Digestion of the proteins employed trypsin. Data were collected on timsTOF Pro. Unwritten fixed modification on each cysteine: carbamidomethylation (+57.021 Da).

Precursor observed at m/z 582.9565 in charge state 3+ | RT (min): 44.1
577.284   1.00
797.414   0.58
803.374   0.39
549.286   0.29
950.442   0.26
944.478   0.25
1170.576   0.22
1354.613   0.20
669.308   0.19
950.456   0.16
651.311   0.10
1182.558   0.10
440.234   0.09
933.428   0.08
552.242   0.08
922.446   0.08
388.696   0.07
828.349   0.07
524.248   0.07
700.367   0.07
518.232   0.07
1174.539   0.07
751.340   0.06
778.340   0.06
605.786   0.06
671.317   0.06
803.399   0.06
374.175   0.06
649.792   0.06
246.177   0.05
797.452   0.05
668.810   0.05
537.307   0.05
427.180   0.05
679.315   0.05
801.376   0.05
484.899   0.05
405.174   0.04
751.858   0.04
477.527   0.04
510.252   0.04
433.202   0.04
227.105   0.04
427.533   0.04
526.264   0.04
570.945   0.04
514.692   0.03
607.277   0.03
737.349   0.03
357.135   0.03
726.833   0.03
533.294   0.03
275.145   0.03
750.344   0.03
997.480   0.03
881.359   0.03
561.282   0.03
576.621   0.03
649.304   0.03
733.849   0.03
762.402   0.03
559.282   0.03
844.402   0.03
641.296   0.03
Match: RPEGHPEFPYSGFVK [0.99]
Monoisotopic mass: 1745.8526 Da
Mass error: -2.8 ppm
Explained intensity: 71%
Backbone bonds with an ion: 9 of 14
From protein: Zinc finger CCCH domain-containing protein 13-like (LOC113065217, A0A6P6M6S0)
Neutral mass: 1745.848 Da
Annotation: b5 (577.28) | y7 (797.41) | b7 (803.37) | a5 (549.29) | b8 (950.44) | y8 (944.48) | y10 (1170.58) | b12 (1354.61) | b12-NH3++ (669.31) | int PYSGFV (651.31) | b4 (440.23) | b8-NH3 (933.43) | int PYSGF (552.24) | a8 (922.45) | b9++ (524.25) | y6 (700.37) | int PEGHP (518.23) | b13++ (751.34) | b10++ (605.79) | y2 (246.18) | b12-H2O++ (668.81) | y5 (537.31) | int PYSG (405.17) | b11++ (649.30) | b5-H2O (559.28)